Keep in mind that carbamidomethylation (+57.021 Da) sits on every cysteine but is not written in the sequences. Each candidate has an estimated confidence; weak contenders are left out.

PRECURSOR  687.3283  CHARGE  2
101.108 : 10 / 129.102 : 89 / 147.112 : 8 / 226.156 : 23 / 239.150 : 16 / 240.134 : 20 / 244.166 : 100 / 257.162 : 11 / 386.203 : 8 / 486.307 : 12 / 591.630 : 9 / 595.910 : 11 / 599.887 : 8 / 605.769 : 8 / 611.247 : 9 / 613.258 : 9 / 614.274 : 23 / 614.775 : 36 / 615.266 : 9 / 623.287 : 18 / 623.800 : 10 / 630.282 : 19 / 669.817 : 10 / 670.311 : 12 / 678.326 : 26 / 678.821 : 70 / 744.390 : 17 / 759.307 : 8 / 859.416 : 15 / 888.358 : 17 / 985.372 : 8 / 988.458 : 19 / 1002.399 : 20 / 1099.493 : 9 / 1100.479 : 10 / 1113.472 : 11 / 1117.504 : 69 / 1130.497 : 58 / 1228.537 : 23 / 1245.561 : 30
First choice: KQEEDEENKPK
ID confidence: confident
Lower-ranked matches: none in contention
Modified residues: none | Precursor error: -3.6 ppm | Explained intensity: 91% | Bonds covered: 10 of 10 | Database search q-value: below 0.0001 | From protein: Ankyrin repeat and KH domain-containing protein 1 (ANKHD1, Q8IWZ3) | Position in protein: 1470-1480 | Species: Homo sapiens | Neutral mass: 1372.642 Da | Residues whose order the peaks leave open: none
Identified fragments: 101.108 a1, 129.102 y1-18, 147.112 y1, 226.156 y2-18, 239.150 b2-18, 240.134 b2-17, 244.166 y2, 257.162 b2, 386.203 b3, 486.307 y4, 605.769 b10-17^2, 614.274 b10^2, 614.775 y10-17^2, 623.287 y10^2, 630.282 b5, 678.326 parent-18^2, 678.821 parent-17^2, 744.390 y6, 759.307 b6, 859.416 y7, 888.358 b7, 985.372 b8-17, 988.458 y8, 1002.399 b8, 1099.493 y9-18, 1100.479 y9-17, 1113.472 b9-17, 1117.504 y9, 1130.497 b9, 1228.537 y10-17, 1245.561 y10

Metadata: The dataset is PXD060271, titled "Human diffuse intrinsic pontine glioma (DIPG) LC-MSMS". This one is from Homo sapiens. Protein digestion was performed with trypsin. Instrument used: Q Exactive HF. Fragmentation used: HCD.